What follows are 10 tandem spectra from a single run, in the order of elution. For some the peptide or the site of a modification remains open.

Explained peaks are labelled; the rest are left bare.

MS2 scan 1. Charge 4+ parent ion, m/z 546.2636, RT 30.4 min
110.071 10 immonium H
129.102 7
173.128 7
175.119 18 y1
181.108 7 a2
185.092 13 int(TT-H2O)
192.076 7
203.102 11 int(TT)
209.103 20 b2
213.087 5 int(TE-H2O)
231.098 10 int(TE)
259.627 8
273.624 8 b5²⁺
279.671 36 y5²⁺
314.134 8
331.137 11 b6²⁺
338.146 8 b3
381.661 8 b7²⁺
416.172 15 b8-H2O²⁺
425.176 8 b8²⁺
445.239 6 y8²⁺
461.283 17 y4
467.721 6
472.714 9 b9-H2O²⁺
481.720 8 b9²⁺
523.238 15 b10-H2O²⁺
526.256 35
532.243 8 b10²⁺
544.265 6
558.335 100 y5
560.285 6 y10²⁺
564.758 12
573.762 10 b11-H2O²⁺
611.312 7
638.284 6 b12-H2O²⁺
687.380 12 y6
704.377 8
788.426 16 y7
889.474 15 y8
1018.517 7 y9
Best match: AHEAHDTSLTTETTEPGKTR
Est. probability: 99%
PTMs: none | Formula: C89H144N28O36 | Precursor mass error: -2.1 ppm | Precursor neutral mass: 2181.025 Da

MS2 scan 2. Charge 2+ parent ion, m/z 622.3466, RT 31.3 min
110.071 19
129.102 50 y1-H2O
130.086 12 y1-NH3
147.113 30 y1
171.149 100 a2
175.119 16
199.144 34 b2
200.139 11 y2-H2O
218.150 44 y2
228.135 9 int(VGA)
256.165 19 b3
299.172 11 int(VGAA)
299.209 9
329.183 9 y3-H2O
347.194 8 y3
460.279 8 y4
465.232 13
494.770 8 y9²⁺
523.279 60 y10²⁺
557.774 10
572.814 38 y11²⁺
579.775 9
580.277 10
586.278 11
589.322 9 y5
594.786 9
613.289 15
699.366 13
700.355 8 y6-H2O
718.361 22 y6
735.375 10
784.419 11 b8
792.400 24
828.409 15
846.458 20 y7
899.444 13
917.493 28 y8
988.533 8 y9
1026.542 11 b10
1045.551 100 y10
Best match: VVGAAKEEIEAK
Est. probability: 99%
PTMs: none | Formula: C54H94N14O19 | Precursor mass error: -2.7 ppm | Precursor neutral mass: 1242.679 Da

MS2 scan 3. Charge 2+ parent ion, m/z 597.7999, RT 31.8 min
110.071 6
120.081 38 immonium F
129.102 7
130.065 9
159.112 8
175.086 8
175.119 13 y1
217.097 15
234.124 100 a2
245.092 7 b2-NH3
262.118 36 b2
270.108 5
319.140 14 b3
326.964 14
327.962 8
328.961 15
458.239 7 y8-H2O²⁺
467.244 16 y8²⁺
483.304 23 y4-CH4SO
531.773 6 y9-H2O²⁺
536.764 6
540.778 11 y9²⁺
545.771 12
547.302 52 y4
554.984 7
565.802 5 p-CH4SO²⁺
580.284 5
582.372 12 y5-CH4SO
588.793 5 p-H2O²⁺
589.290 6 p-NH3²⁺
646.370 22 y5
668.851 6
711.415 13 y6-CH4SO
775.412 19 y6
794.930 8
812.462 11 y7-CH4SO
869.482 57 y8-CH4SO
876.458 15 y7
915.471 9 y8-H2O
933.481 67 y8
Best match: NFGTEVPM[Oxidation]KR
Est. probability: 99%
PTMs: oxidation on M8 | Formula: C51H83N15O16S | Precursor mass error: -0.9 ppm | Precursor neutral mass: 1193.585 Da

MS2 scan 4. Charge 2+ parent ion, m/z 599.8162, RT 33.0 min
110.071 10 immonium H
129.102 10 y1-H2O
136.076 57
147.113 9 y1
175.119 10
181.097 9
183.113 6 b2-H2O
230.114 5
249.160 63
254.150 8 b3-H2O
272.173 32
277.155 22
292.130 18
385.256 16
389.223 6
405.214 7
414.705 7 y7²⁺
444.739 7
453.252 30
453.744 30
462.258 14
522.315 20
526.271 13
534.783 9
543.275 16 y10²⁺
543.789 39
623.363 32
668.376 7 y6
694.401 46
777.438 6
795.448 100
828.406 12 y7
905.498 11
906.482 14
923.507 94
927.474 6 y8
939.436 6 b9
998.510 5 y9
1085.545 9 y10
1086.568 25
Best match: ISAVC[Carbamidomethyl]HDGVLK
Est. probability: 90%
PTMs: carbamidomethylation on C5 | Formula: C51H87N15O16S | Precursor mass error: +0.2 ppm | Precursor neutral mass: 1197.618 Da
Probable co-eluting peptide: IYQTATHLPR (2+), giving 175.119 (y1); 272.173 (y2); 277.155 (b2); 385.256 (y3); 405.214 (b3); 522.315 (y4); 623.363 (y5); 694.401 (y6); 795.448 (y7); 923.507 (y8); 1086.568 (y9)

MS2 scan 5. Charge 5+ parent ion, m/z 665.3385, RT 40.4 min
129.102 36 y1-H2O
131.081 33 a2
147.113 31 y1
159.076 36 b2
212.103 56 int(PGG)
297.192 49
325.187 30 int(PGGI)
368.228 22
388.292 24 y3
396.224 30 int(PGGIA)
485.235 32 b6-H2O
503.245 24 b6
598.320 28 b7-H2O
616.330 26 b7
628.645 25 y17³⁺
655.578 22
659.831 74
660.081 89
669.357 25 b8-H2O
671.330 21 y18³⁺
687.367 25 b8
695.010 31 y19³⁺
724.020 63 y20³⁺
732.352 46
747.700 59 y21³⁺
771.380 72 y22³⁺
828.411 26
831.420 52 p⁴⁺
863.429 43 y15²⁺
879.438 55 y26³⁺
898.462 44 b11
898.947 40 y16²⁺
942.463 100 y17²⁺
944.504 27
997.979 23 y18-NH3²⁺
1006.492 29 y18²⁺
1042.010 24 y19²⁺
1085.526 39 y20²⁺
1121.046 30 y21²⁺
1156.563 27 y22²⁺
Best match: ASGTSVIAPGGIAASAQSAANHNATVDRDEDKIK
Est. probability: 90%
PTMs: none | Formula: C137H228N44O52 | Precursor mass error: +0.4 ppm | Precursor neutral mass: 3321.656 Da

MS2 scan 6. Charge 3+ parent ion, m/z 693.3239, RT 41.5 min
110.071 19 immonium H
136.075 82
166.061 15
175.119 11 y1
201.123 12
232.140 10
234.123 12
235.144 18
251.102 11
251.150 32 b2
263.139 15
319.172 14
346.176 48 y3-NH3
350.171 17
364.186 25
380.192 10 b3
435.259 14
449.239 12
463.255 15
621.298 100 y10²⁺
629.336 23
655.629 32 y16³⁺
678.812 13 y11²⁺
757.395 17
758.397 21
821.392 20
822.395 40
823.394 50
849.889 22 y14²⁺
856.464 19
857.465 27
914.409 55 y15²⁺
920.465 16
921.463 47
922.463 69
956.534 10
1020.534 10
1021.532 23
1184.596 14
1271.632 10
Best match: LHENIDDPERSDFFSTR
Est. probability: 80%
Not ruled out: IHENIDDPERSDFFSTR 10%
Mass alone cannot separate the I and L versions.
Precursor neutral mass: 2076.950 Da
Probable co-eluting peptide: ISYVVQGM[Oxidation]GISGR (2+), giving 201.123 (b2); 232.140 (y2); 319.172 (y3); 364.186 (b3); 463.255 (b4); 821.392 (y8); 920.465 (y9)

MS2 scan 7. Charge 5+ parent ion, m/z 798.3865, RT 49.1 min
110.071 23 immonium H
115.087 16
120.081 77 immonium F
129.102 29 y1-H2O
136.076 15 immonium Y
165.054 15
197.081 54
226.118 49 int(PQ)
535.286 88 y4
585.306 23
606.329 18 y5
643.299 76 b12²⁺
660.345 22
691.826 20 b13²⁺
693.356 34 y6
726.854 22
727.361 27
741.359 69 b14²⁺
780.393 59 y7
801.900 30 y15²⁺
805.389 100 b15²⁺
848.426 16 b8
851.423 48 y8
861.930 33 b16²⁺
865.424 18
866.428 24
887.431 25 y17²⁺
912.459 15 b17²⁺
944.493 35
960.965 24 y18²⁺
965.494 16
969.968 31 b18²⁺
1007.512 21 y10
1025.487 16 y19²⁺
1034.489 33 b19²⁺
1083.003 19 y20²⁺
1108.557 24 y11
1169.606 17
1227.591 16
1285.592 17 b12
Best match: GNPIHLTDEHGNPVQLTDEFGNPM[Oxidation]HITGVASSAPQYK
Est. probability: 98%
PTMs: oxidation on M24 | Formula: C173H263N49O58S | Precursor mass error: +2.6 ppm | Precursor neutral mass: 3986.896 Da

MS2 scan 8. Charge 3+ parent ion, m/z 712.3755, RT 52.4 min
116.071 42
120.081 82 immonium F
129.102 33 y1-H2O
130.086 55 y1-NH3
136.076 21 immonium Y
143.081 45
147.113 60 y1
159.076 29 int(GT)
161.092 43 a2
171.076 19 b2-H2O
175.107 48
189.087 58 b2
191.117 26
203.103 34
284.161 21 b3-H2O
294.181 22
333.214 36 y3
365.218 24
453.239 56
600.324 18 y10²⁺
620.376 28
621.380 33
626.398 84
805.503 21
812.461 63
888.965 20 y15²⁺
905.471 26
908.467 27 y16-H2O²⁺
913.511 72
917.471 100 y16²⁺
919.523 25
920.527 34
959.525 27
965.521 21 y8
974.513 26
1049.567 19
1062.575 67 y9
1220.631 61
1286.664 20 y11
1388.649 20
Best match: STIGTFEISHPNEYLISVK
Est. probability: 99%
PTMs: none | Formula: C97H151N23O31 | Precursor mass error: +4.7 ppm | Precursor neutral mass: 2134.105 Da

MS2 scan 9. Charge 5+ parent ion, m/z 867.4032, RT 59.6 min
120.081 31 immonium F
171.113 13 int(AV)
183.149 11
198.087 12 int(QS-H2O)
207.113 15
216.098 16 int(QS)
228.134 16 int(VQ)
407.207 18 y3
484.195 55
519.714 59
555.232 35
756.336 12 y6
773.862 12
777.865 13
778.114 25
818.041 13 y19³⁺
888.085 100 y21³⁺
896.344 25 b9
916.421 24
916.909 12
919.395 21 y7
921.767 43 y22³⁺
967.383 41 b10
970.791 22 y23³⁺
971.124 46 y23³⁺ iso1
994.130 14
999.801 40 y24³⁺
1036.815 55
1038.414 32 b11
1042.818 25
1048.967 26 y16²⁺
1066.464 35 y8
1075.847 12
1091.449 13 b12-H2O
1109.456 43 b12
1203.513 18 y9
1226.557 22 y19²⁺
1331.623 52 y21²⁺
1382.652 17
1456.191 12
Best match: M[Oxidation]GTSMVDSAAAAVQSFTPINQIHQHLC[Carbamidomethyl]AFHFYAYDMTR
Est. probability: 75%
Not ruled out: MGTSM[Oxidation]VDSAAAAVQSFTPINQIHQHLC[Carbamidomethyl]AFHFYAYDMTR 10%
Too few site-determining ions to place the modification firmly.
Precursor neutral mass: 4331.980 Da

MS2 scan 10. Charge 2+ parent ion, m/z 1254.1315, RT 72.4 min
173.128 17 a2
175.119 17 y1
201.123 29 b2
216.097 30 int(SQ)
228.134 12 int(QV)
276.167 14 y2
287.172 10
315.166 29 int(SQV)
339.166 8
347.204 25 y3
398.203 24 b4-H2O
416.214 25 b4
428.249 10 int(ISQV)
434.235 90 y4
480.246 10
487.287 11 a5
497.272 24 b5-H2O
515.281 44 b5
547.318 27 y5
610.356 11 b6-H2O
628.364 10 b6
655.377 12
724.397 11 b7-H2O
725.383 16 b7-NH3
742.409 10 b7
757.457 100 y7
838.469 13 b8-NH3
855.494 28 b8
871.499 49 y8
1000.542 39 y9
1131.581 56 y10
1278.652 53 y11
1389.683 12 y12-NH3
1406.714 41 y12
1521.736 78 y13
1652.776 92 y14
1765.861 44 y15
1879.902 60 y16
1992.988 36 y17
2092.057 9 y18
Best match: SISQVLNLMDQFMENPLLSATR
Est. probability: 99%
PTMs: none | Formula: C108H179N29O35S2 | Precursor mass error: -3.0 ppm | Precursor neutral mass: 2506.248 Da

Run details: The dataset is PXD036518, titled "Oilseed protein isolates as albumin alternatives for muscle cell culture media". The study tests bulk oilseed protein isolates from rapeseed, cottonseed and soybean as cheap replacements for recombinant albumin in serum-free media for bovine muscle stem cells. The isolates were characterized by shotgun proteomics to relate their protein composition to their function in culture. Experimental condition: organism: Brassica napus; material: rapeseed protein isolate; extract: alkaline extraction, acid precipitation, soluble at pH 7.2, ultrafiltration 3 kDa. The peptides result from digestion with trypsin. How were the spectra acquired? On Orbitrap Exploris 480, using HCD.